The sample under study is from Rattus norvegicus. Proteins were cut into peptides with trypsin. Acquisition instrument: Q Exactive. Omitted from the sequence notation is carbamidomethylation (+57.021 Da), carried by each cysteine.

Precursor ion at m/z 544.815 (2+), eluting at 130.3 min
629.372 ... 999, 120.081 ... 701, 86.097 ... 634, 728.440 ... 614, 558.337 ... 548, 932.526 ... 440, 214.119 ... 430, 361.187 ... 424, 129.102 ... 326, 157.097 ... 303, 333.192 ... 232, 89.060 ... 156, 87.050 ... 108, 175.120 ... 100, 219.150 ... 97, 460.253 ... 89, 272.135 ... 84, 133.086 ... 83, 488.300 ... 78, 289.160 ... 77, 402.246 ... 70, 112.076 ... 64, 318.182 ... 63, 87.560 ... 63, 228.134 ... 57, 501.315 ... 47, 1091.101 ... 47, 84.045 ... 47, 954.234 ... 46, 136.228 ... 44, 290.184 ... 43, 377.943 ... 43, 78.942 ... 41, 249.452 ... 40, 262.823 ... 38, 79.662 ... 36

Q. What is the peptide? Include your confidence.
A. (+43.01)-LGFVAGVINR
Assignment confidence: 90%
Other contenders: none

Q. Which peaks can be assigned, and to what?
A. 175.120 = y1 +R; 289.160 = y2 +N; 402.246 = y3 +I; 501.315 = y4 +V; 558.337 = y5 +G; 629.372 = y6 +A; 728.440 = y7 +V; 932.526 = y9 +GF; 157.097 = b1 +(+43.01)-L; 214.119 = b2 +G; 361.187 = b3 +F; 460.253 = b4 +V; 272.135 = y2-NH3; 129.102 = a1; 333.192 = a3; 228.134 = int(IN); 318.182 = int(FVA); 86.097 = imm. L/I; 120.081 = imm. F

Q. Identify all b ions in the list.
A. b1, b2, b3 and b4.

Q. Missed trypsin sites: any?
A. No missed sites.